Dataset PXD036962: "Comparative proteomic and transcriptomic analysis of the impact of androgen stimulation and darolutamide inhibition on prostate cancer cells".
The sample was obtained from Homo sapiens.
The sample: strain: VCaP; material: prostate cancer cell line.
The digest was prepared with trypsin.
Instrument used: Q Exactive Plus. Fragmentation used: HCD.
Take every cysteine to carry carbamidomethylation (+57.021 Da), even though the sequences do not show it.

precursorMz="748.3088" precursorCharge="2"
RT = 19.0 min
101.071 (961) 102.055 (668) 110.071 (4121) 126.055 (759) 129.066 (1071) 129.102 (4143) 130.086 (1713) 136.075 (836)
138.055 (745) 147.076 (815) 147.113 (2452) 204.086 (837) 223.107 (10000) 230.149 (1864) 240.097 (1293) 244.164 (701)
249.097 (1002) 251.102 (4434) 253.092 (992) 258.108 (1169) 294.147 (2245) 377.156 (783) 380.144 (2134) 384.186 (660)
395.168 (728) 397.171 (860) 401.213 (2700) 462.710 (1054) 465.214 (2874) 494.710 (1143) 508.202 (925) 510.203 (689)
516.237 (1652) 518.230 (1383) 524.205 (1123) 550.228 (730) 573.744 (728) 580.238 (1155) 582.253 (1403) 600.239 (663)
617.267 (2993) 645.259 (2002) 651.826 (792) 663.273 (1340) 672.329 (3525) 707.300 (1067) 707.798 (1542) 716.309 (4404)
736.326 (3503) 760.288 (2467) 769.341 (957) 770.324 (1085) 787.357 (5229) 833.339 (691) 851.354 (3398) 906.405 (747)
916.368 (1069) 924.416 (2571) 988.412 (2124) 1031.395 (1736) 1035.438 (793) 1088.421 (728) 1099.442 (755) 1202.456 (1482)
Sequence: SYEQHN(deam)GVDGNM(ox)K (99%)
Modified residues: deamidation on N6 and oxidation on M12 | Calculated mass: 1494.6045 Da | Precursor mass error: -1.0 ppm | Matched intensity: 81% | Bonds covered: 10 of 12 | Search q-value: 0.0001 | Species: Homo sapiens | Order taken from the database: S1-Y2, G7-V8
Peaks accounted for: 223.11 a2; 787.36 y8-CH4SO; 251.10 b2; 716.31 p-CH4SO 2+; 129.10 y1-H2O; 110.07 imm. H; 672.33 y7-CH4SO; 736.33 y7; 851.35 y8; 617.27 a5; 465.21 y4; 401.21 y4-CH4SO; 924.42 y9-CH4SO; 760.29 b6; 147.11 y1; 294.15 y2; 380.14 b3; 988.41 y9; 645.26 b5; 230.15 y2-CH4SO; 1031.40 b9; 130.09 y1-NH3; 516.24 y5-CH4SO; 1202.46 b11; 240.10 int(EQ-H2O); 258.11 int(EQ); 580.24 y5; 494.71 y9 2+; 916.37 b8; 462.71 y9-CH4SO 2+; 253.09 int(HN(deam)); 101.07 imm. Q; 508.20 b4; 136.08 imm. Y; 377.16 int(EQH-H2O); 1099.44 y10-NH3; 550.23 y10-NH3 2+; 395.17 int(EQH); 1088.42 b10; 833.34 y8-H2O; 102.06 imm. E